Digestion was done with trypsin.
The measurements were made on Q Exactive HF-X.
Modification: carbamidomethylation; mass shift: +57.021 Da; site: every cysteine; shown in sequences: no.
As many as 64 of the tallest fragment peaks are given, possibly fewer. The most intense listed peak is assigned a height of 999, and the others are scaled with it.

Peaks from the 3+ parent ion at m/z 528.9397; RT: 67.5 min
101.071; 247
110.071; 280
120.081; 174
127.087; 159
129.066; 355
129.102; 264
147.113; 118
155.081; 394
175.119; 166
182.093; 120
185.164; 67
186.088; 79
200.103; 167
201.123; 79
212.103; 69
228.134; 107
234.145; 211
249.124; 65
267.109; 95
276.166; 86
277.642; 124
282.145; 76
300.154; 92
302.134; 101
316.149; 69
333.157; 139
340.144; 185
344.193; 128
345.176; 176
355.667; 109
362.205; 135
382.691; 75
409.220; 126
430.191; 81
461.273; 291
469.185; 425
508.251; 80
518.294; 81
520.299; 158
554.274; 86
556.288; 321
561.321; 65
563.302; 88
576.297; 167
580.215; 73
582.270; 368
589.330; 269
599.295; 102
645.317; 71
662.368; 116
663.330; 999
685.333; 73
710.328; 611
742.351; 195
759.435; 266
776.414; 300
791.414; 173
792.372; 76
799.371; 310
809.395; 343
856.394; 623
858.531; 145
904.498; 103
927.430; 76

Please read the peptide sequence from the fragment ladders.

Precursor m/z 528.9397, charge 3+, neutral mass 1583.797 Da.

y ladder, starting at 19.018 for water plus a proton, read from the C-terminus:
y1 147.113: +128.095 = K
y2 234.145: +87.032 = S
y3 362.205: +128.060 = Q
y4 461.273: +99.068 = V
y5 576.297: +115.024 = D
y6 663.330: +87.033 = S
y7 776.414: +113.084 = L/I
Interval from the last y ion to the full peptide (MH+): 808.39 = a gap that this step does not resolve

b-ion ladder, read starting at the N-terminus, from a single proton (1.007):
b ion 340.144: +339.137 = a gap that this step does not resolve
b ion 469.185: +129.041 = E
b ion 582.270: +113.085 = L/I
b ion 710.328: +128.058 = Q
b ion 809.395: +99.067 = V

Reading, N- to C-terminus: <339.137>ELQVLSDVQSK (unresolved stretches are given as masses). L is written for L/I.

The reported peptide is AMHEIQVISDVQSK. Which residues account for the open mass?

339.137 Da is AMH, whose residues add up to 339.137.
Its calculated mass is 1583.798 Da, and the precursor gives 1583.797.

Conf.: 99%
Fragment matches: 147.113 y1; 234.145 y2; 362.205 y3; 461.273 y4; 576.297 y5; 663.330 y6; 776.414 y7; 340.144 b3; 469.185 b4; 582.270 b5; 710.328 b6; 355.667 b6^2+; 809.395 b7; 129.102 y1-H2O; 344.193 y3-H2O; 345.176 y3-NH3; 645.317 y6-H2O; 792.372 b7-NH3; 554.274 a5; 201.123 int(IS); 228.134 int(QV); 267.109 int(HE); 302.134 int(SDV); 316.149 int(ISD); 430.191 int(SDVQ); 508.251 int(HEIQ); 101.071 Imm-Q; 110.071 Imm-H